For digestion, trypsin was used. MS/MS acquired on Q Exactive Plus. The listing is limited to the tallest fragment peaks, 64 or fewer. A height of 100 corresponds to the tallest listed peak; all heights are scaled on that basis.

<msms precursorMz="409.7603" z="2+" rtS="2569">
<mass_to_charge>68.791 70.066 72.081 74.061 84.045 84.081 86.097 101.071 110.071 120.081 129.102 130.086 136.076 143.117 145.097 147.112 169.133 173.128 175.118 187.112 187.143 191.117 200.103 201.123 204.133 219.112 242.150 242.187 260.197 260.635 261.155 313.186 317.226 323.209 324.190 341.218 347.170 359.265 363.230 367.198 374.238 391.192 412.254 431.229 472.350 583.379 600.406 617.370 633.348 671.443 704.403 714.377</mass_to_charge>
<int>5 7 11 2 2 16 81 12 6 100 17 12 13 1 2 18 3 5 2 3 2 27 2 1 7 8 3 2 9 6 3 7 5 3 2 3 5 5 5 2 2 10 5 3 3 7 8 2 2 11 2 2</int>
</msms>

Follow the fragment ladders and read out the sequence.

Taking the precursor at m/z 409.7603 with its charge of 2+, we get a neutral mass of 817.506 Da.

y series, read from the C-terminus, beginning at water plus a proton (19.018):
y1 147.112: +128.094 = K
y2 260.197: +113.085 = L/I
y3 359.265: +99.068 = V
y4 472.350: +113.085 = L/I
y5 600.406: +128.056 = Q
y6 671.443: +71.037 = A
Intact peptide (MH+) less the final y ion: 147.07 = F

b series | from N-terminus | start H+ (1.007):
b2 219.112: +218.105 = a gap consistent with A + F
b3 347.170: +128.058 = Q

The matched peptide reads FAQIVLK and has a calculated mass of 817.506 Da. Telling L from I takes more than these masses.

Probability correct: 99%
Fragment ions: {"immonium V": 72.081, "immonium Q-17": 84.045, "immonium K-17": 84.081, "immonium L/I": 86.097, "immonium Q": 101.071, "immonium F": 120.081, "y1-18": 129.102, "y1-17": 130.086, "y1": 147.112, "a2": 191.117, "internal AQ": 200.103, "b2": 219.112, "internal QI": 242.150, "y2-18": 242.187, "y2": 260.197, "internal AQI": 313.186, "internal QIV": 341.218, "b3": 347.170, "y3": 359.265, "internal AQIV": 412.254, "y4": 472.350, "y5-17": 583.379, "y5": 600.406, "y6": 671.443}